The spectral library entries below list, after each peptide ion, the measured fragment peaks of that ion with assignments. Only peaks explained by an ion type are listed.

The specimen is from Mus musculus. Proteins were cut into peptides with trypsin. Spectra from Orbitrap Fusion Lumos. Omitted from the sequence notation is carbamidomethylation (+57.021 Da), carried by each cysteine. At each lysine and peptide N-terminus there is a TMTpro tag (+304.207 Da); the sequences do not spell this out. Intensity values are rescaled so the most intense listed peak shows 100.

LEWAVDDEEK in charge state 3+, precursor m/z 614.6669
• (102.056, 22) (imm. E)
• (143.118, 8) (internal AV-CO)
• (159.092, 44) (imm. W)
• (171.114, 6) (internal AV)
• (203.067, 9) (internal DD-CO)
• (215.104, 10) (internal VD)
• (217.083, 8) (internal DE-CO)
• (231.062, 17) (internal DD)
• (245.078, 7) (internal DE)
• (281.682, 6) (y2-H2O^2+)
• (305.215, 27) (whole tag)
• (390.307, 10) (a1)
• (418.300, 44) (b1)
• (451.322, 89) (y1)
• (519.348, 8) (a2)
• (547.343, 100) (b2)
• (562.353, 11) (y2-H2O)
• (580.364, 43) (y2)
• (691.395, 7) (y3-H2O)
• (705.433, 25) (a3)
• (709.409, 12) (y3)
• (733.422, 62) (b3)
• (776.469, 5) (a4)
• (804.459, 67) (b4)
• (824.443, 10) (y4)
• (939.460, 14) (y5)
Confidence in the match: 0.99